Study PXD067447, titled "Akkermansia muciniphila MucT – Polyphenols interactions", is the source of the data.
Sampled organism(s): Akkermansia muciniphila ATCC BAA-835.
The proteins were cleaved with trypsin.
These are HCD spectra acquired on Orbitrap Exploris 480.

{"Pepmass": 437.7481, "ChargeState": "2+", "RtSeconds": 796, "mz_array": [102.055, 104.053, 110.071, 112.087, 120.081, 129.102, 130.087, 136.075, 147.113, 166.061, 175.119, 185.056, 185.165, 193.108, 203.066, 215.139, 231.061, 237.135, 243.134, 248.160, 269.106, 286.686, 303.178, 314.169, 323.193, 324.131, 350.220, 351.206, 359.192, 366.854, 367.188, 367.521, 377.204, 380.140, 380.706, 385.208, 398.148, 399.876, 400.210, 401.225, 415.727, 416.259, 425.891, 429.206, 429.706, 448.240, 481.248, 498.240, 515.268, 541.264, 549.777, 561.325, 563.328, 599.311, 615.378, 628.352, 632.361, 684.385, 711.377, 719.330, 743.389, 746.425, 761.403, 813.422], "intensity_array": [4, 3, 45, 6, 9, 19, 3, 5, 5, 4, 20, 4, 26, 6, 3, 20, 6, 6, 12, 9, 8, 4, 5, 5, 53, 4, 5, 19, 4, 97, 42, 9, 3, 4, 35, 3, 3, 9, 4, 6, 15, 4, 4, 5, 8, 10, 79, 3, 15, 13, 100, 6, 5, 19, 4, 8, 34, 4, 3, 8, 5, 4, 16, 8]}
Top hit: LEALAETK (prob. 0.90)
Modifications: none
Chemical formula: C38H67N9O14
Calculated mass: 873.4807 Da
Matched intensity: 17%
Backbone bonds with an ion: 7 of 7
Source protein: Secretion protein HlyD family protein (Amuc_1382, B2UKT3)
Precursor neutral mass: 873.482 Da
Order not fixed by the main ion series: none
Matched peaks:
102.055  immonium E
129.102  y1-18
130.087  y1-17
147.113  y1
215.139  a2
243.134  b2
248.160  y2
314.169  b3
359.192  y3-18
377.204  y3
448.240  y4
561.325  y5
632.361  y6
743.389  y7-18
761.403  y7